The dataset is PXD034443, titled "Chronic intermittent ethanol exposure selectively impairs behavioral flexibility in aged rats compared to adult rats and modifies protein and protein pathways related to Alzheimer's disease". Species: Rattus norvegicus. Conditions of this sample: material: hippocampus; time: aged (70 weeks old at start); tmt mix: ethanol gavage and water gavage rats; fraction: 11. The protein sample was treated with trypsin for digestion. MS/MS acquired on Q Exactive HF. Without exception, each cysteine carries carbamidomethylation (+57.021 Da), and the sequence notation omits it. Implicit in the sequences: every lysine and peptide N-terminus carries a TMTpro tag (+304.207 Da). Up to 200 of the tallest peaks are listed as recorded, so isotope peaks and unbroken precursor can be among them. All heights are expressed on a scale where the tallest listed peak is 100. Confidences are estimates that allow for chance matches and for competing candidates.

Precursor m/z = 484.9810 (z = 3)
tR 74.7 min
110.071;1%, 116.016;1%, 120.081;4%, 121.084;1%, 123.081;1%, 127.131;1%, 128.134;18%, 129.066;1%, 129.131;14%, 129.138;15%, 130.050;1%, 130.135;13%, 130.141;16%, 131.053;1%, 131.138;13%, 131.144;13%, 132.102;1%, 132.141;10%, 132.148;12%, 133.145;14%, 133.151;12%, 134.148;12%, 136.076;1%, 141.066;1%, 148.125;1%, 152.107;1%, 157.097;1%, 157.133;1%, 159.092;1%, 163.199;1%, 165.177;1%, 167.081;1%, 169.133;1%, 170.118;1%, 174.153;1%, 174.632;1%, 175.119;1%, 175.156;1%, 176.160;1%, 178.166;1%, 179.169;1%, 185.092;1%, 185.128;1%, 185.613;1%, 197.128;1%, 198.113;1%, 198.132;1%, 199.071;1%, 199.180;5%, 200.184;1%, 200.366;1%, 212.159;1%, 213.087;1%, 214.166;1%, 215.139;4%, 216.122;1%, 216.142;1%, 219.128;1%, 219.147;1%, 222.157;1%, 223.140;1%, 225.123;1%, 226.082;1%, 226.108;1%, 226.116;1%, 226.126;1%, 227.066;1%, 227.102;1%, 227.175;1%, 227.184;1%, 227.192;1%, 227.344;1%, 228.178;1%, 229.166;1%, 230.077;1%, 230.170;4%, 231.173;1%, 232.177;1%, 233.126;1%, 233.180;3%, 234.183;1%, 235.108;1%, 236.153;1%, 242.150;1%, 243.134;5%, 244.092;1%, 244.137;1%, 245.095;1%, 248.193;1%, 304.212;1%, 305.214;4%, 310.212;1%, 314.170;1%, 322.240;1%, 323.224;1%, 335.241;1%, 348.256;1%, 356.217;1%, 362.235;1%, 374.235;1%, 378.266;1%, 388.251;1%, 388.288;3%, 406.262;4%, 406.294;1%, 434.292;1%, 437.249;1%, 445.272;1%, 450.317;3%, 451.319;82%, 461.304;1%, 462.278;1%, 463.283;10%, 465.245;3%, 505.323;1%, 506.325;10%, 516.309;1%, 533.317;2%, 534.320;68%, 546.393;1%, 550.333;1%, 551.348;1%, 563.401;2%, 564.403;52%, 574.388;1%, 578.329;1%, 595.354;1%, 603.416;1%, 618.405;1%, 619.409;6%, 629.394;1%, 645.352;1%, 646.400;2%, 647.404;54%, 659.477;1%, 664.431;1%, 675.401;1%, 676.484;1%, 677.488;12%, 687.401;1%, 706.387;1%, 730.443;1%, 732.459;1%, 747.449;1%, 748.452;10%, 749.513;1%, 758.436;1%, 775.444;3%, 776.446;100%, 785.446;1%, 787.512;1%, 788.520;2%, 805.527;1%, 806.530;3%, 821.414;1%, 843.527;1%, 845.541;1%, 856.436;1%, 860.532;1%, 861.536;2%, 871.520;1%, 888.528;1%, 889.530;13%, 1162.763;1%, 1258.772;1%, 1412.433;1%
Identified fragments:
tag reporter	127.131
tag reporter	128.134
int. GA	129.066
tag reporter	129.131
tag reporter	129.138
tag reporter	130.135
tag reporter	130.141
tag reporter	131.138
tag reporter	131.144
tag reporter	132.141
tag reporter	132.148
tag reporter	133.145
tag reporter	133.151
tag reporter	134.148
int. AL-CO	157.133
int. AL	185.128
int. LL-CO	199.180
int. LL-CO isotope	200.184
int. LE-CO	215.139
int. LE-CO isotope	216.142
int. LE-H2O	225.123
int. LL	227.175
int. GAL	242.150
int. LE	243.134
int. LE isotope	244.137
tag ion	305.214
int. ALE	314.170
int. LEL	356.217
a1	378.266
b1	406.262
y1-NH3	434.292
b2-H2O	445.272
y1	451.319
b2	463.283
a3	506.325
b3-H2O	516.309
b3	534.320
y2-H2O	546.393
y2	564.403
a4	619.409
b4-H2O	629.394
b4	647.404
y3-H2O	659.477
y3	677.488
a5	748.452
b5-H2O	758.436
b5	776.446
y4-H2O	788.520
y4	806.530
a6	861.536
b6-H2O	871.520
b6	889.530
First choice: TGALELLK
Confidence in the match: near certain
PTMs: only the fixed ones; Monoisotopic mass: 1451.9209 Da; Mass error: +0.2 ppm; Matched intensity: 92%; Bond coverage: 7 of 7; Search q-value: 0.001; Measured neutral mass: 1451.921 Da